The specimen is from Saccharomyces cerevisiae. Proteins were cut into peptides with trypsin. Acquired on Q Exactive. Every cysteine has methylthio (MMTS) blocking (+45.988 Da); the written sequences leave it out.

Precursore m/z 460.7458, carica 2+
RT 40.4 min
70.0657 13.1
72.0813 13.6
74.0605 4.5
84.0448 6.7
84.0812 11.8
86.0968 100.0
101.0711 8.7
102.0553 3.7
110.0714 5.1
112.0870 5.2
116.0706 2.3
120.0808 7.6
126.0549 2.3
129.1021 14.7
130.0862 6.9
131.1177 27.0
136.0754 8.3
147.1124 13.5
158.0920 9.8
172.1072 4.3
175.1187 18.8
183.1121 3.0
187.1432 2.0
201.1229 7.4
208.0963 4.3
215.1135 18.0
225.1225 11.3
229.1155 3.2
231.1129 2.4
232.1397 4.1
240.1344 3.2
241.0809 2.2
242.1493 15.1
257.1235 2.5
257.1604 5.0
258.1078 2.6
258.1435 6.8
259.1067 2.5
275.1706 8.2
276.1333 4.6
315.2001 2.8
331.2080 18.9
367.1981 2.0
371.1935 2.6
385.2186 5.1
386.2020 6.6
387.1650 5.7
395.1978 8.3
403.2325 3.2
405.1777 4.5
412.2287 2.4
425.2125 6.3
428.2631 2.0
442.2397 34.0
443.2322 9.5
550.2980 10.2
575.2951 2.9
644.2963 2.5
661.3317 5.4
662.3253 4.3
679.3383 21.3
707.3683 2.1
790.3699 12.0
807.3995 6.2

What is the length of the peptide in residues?
7 residues in total.

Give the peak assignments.
m/z 147.1124: y1
m/z 275.1706: y2
m/z 403.2325: y3
m/z 550.2980: y4
m/z 679.3383: y5
m/z 807.3995: y6
m/z 242.1493: b2
m/z 371.1935: b3
m/z 129.1021: y1-H2O
m/z 130.0862: y1-NH3
m/z 257.1604: y2-H2O
m/z 258.1435: y2-NH3
m/z 385.2186: y3-H2O
m/z 386.2020: y3-NH3
m/z 661.3317: y5-H2O
m/z 790.3699: y6-NH3
m/z 395.1978: y6-H2O^2
m/z 225.1225: b2-NH3
m/z 257.1235: QQ internal
m/z 258.1078: QE internal
m/z 276.1333: FQ internal
m/z 387.1650: QEF-H2O internal
m/z 405.1777: QEF internal
m/z 84.0448: imm. E-H2O
m/z 84.0812: imm. K-NH3
m/z 86.0968: imm. L/I
m/z 101.0711: imm. Q
m/z 102.0553: imm. E
m/z 120.0808: imm. F

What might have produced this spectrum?
LQEFQQK
Chance of being right: 99%
Alternative assignments: none found